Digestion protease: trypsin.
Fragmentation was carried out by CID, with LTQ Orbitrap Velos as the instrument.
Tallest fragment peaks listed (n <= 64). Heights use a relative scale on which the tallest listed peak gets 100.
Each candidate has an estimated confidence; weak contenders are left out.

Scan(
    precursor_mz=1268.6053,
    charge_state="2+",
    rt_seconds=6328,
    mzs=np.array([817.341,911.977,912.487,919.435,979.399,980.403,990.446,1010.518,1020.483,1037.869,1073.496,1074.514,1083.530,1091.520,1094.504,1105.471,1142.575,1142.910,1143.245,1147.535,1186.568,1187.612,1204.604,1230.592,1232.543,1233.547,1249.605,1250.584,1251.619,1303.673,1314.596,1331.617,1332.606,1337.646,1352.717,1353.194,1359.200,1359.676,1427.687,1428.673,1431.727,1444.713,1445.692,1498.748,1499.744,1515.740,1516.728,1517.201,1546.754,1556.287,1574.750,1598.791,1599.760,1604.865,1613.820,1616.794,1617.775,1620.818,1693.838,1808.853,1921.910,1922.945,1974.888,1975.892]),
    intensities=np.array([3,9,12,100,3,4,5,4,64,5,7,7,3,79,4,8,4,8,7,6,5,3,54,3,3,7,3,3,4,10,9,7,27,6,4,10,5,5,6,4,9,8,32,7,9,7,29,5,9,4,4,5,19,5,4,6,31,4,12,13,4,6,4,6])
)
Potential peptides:
* IQ[Deamidated]EGWLDFDQVIATPDMMAAVGK | 95%
Modified residues: deamidation on Q2; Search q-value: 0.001; Neutral mass: 2535.196 Da; Residues whose order the peaks leave open: I1-Q2, E3-L6, P15-K23
Assigned peaks: 919.435 = y9, 1091.520 = y11, 1020.483 = y10, 1204.604 = y12, 1445.692 = b12, 1617.775 = b14, 1516.728 = b13, 1332.606 = b11, 1599.760 = b14-H2O, 1808.853 = y17, 1693.838 = y16, 1303.673 = y13, 1431.727 = y14, 1546.754 = y15, 1314.596 = b11-H2O, 1105.471 = b9, 1233.547 = b10, 1427.687 = b12-H2O, 1147.535 = y21++, 990.446 = b8, 1428.673 = b12-NH3